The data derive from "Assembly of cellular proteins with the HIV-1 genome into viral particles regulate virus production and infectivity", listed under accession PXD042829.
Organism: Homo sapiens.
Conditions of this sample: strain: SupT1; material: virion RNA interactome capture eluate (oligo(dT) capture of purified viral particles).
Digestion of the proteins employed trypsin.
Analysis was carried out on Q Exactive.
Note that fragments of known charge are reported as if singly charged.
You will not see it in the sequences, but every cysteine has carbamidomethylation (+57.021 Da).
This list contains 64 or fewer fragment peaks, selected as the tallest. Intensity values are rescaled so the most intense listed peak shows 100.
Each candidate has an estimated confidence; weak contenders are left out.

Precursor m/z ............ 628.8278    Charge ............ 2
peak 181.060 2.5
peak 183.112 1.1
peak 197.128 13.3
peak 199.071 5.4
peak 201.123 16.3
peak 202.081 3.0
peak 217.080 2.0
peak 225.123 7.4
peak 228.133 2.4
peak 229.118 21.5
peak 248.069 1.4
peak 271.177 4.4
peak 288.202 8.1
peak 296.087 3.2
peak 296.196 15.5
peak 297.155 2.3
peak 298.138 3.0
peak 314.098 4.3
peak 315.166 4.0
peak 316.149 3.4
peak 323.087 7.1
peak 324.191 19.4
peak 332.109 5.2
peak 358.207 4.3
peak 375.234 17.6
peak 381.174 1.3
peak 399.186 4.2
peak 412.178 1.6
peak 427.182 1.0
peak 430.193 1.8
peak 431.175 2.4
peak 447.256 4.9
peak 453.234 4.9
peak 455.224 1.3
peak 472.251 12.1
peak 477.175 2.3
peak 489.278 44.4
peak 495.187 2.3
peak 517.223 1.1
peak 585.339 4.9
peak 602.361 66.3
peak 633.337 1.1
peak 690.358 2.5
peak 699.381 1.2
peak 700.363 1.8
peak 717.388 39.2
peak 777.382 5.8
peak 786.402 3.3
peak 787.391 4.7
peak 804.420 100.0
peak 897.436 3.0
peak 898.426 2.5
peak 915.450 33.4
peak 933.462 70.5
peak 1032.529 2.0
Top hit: (-17.03)-QLVESDINSLR (prob. 0.99)
Modified residues: cyclisation to pyroglutamate on the N-terminus | Precursor mass error: +0.2 ppm | Intensity explained: 92% | Bonds covered: 8 of 10 | Taxon: Homo sapiens | Measured neutral mass: 1255.641 Da | Stretches of unproven order: Q1-L2, L10-R11
Assignments: 183.112 int. SL-H2O | 197.128 a2 | 199.071 int. ES-H2O | 201.123 int. SL | 202.081 int. NS | 217.080 int. ES | 225.123 b2 | 228.133 int. IN | 229.118 int. VE | 271.177 y2-NH3 | 288.202 y2 | 296.196 a3 | 297.155 int. INS-H2O | 298.138 int. VES-H2O | 314.098 int. ESD-H2O | 315.166 int. INS | 316.149 int. VES | 324.191 b3 | 332.109 int. ESD | 358.207 y3-NH3 | 375.234 y3 | 430.193 int. SDIN | 431.175 int. VESD | 453.234 b4 | 472.251 y4-NH3 | 489.278 y4 | 585.339 y5-NH3 | 602.361 y5 | 699.381 y6-H2O | 700.363 y6-NH3 | 717.388 y6 | 786.402 y7-H2O | 787.391 y7-NH3 | 804.420 y7 | 915.450 y8-H2O | 933.462 y8 | 1032.529 y9